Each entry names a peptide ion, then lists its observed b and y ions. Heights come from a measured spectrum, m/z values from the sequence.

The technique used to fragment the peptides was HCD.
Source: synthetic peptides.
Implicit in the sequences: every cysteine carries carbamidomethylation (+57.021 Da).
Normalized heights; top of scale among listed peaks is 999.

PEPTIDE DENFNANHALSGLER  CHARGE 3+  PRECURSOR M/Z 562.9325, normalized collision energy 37
	175.119=524 <y1>
	245.077=684 <b2>
	281.153=12 <y5++>
	304.162=77 <y2>
	359.120=189 <b3>
	417.246=61 <y3>
	441.743=430 <y8++>
	474.267=307 <y4>
	498.765=139 <y9++>
	506.188=33 <b4>
	534.283=187 <y10++>
	561.299=921 <y5>
	591.305=239 <y11++>
	664.839=175 <y12++>
	674.383=888 <y6>
	721.860=145 <y13++>
	745.420=999 <y7>
	882.479=373 <y8>
	996.522=175 <y9>
	1067.559=113 <y10>
	1181.602=73 <y11>

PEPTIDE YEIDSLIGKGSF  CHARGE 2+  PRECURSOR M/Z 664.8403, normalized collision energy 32
	166.086=135 <y1>
	253.118=42 <y2>
	293.113=999 <b2>
	310.140=21 <y3>
	406.197=60 <b3>
	438.235=200 <y4>
	495.256=652 <y5>
	521.224=50 <b4>
	608.256=32 <b5>
	608.340=310 <y6>
	808.456=158 <y8>
	834.424=5 <b7>
	923.483=195 <y9>
	1019.541=11 <b9>
	1036.567=150 <y10>
	1076.562=12 <b10>
	1163.594=9 <b11>
	1165.610=25 <y11>

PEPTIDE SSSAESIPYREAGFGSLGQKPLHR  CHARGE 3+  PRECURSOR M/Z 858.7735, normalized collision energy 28
	175.071=125 <b2>
	175.119=331 <y1>
	312.178=58 <y2>
	333.140=50 <b4>
	418.248=101 <y7++>
	462.183=97 <b5>
	474.791=59 <y8++>
	518.307=63 <y9++>
	522.315=617 <y4>
	546.817=138 <y10++>
	549.215=66 <b6>
	620.352=47 <y11++>
	648.862=72 <y12++>
	650.410=160 <y5>
	662.299=62 <b7>
	759.352=53 <b8>
	778.468=113 <y6>
	826.953=73 <y15++>
	835.490=433 <y7>
	957.011=999 <y17++>
	1013.553=148 <y18++>
	1035.606=63 <y9>
	1057.069=250 <y19++>
	1078.516=51 <b10>
	1092.627=95 <y10>
	1121.590=140 <y20++>
	1157.109=100 <y21++>
	1200.601=120 <b23++>
	1200.625=120 <y22++>
	1296.717=42 <y12>
	1335.618=47 <b13>

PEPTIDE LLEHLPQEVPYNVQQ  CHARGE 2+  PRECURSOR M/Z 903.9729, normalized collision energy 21
	147.076=46 <y1>
	227.175=5 <b2>
	275.135=180 <y2>
	356.218=3 <b3>
	374.203=44 <y3>
	488.246=38 <y4>
	493.277=13 <b4>
	530.295=5 <b9++>
	578.822=3 <b10++>
	606.361=115 <b5>
	651.310=11 <y5>
	660.353=4 <b11++>
	717.375=73 <b12++>
	748.362=927 <y6>
	766.909=188 <b13++>
	790.889=11 <y13++>
	830.938=169 <b14++>
	847.431=46 <y7>
	960.515=70 <b8>
	976.473=14 <y8>
	1059.583=999 <b9>
	1156.636=10 <b10>
	1201.585=32 <y10>
	1314.669=2 <y11>
	1319.699=52 <b11>
	1433.742=59 <b12>
	1451.728=3 <y12>
	1532.811=197 <b13>
	1580.770=3 <y13>
	1660.869=34 <b14>

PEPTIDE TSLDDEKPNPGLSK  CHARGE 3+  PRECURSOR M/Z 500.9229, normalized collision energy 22
	147.113=15 <y1>
	189.087=294 <b2>
	234.145=9 <y2>
	251.155=14 <y5++>
	302.171=15 <b3>
	356.703=21 <y7++>
	395.185=5 <b7++>
	417.198=25 <b4>
	420.751=14 <y8++>
	485.272=88 <y9++>
	532.225=26 <b5>
	542.785=137 <y10++>
	600.299=555 <y11++>
	634.312=8 <b12++>
	656.841=999 <y12++>
	700.357=256 <y13++>
	712.399=58 <y7>

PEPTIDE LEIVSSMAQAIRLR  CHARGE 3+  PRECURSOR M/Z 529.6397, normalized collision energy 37
	175.119=209 <y1>
	243.134=645 <b2>
	288.203=29 <y2>
	356.218=103 <b3>
	414.264=38 <y7++>
	479.784=73 <y8++>
	523.300=109 <y9++>
	566.816=829 <y10++>
	616.351=813 <y11++>
	628.425=25 <y5>
	672.893=999 <y12++>
	737.414=312 <y13++>
	756.484=24 <y6>
	827.521=38 <y7>
	1132.625=49 <y10>

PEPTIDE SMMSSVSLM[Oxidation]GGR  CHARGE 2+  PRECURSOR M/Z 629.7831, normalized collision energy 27
	175.119=98 <y1>
	219.080=865 <b2>
	289.162=191 <y3>
	350.120=177 <b3>
	436.197=145 <y4>
	437.152=108 <b4>
	455.227=999 <y9++>
	520.747=163 <y10++>
	549.281=151 <y5>
	636.313=823 <y6>
	735.382=424 <y7>
	822.414=481 <y8>
	909.446=823 <y9>
	1027.426=343 <b10>
	1040.486=532 <y10>

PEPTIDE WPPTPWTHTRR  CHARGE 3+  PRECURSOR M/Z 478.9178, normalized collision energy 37
	175.119=999 <y1>
	284.139=132 <b2>
	335.691=31 <y5++>
	428.730=33 <y6++>
	477.257=601 <y7++>
	527.781=162 <y8++>
	569.327=52 <y4>
	576.307=606 <y9++>
	624.833=154 <y10++>
	670.374=48 <y5>
	856.454=38 <y6>
	953.506=52 <y7>

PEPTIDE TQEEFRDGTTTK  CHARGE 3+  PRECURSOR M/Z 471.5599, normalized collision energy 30
	147.113=200 <y1>
	230.114=221 <b2>
	248.160=96 <y2>
	463.241=408 <y8++>
	527.762=154 <y9++>
	592.283=999 <y10++>
	656.312=235 <y11++>

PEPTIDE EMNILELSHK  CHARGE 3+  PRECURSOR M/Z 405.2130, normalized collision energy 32
	147.113=303 <y1>
	242.648=66 <y4++>
	261.090=136 <b2>
	284.172=520 <y2>
	307.169=85 <y5++>
	363.711=159 <y6++>
	371.204=674 <y3>
	375.133=362 <b3>
	420.253=35 <y7++>
	477.274=70 <y8++>
	484.288=622 <y4>
	488.217=97 <b4>
	613.330=999 <y5>
	726.414=859 <y6>
	839.499=73 <y7>

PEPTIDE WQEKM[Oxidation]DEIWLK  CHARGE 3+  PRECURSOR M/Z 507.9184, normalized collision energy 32
	147.113=999 <y1>
	260.197=655 <y2>
	315.145=32 <b2>
	446.276=651 <y3>
	539.784=205 <y8++>
	559.360=401 <y4>
	604.305=265 <y9++>
	668.334=115 <y10++>
	688.403=234 <y5>
	803.430=422 <y6>
	950.465=193 <y7>